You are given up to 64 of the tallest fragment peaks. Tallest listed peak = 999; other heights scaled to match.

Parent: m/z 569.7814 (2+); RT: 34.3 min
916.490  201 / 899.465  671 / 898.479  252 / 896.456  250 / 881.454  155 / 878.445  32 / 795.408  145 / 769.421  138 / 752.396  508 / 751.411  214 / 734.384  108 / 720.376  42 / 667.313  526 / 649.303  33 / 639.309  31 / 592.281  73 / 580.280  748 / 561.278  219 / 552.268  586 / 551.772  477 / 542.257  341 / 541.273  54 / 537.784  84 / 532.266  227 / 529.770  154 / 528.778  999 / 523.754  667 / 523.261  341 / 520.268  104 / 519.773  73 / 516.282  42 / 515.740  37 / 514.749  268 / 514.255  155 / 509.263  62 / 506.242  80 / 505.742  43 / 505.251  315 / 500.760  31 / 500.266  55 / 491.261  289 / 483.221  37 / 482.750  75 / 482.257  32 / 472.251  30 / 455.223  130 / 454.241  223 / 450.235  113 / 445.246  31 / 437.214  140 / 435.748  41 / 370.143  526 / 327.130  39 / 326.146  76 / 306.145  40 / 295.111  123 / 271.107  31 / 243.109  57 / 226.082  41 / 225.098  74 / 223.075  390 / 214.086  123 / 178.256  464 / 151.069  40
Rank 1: QNTKSPLFM(+15.99)G [99%]
PTMs: oxidation on M9; Formula: C49H79N13O16S; Calculated monoisotopic mass: 1137.5488 Da; Mass error: -0.5 ppm
Matched peaks: 580.28 is y5, 899.47 is b8-NH3, 523.75 is b9-NH3++, 667.31 is y6, 370.14 is y3, 752.40 is b7-NH3, 223.08 is y2, 542.26 is b5-NH3, 523.26 is b9-H2O++, 505.25 is internal-PLFM(+15.99), 898.48 is b8-H2O, 896.46 is y8, 532.27 is b9++, 454.24 is b4-H2O, 751.41 is b7-H2O, 916.49 is b8, 795.41 is y7, 769.42 is b7, 455.22 is b4-NH3, 295.11 is internal-FM(+15.99), 450.24 is b8-NH3++, 537.78 is precursor-CH4SO++, 326.15 is b3-H2O, 225.10 is b2-H2O, 243.11 is b2, 541.27 is b5-H2O, 516.28 is y5-CH4SO, 226.08 is b2-NH3, 306.15 is y3-CH4SO, 327.13 is b3-NH3, 649.30 is y6-H2O, 878.45 is y8-H2O, 445.25 is internal-SPLF, 639.31 is b6-NH3, 472.25 is b4

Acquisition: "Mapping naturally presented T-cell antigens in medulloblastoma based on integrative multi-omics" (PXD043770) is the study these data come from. The sample under study is from Homo sapiens. Recorded for this sample: material: brain tumor tissue; clinical group: medulloblastoma; extract: HLA class I immunoprecipitation (W6/32). A protease was not used on the sample before the peptides were measured. Fragmentation was carried out by CID, with Orbitrap Fusion Lumos as the instrument.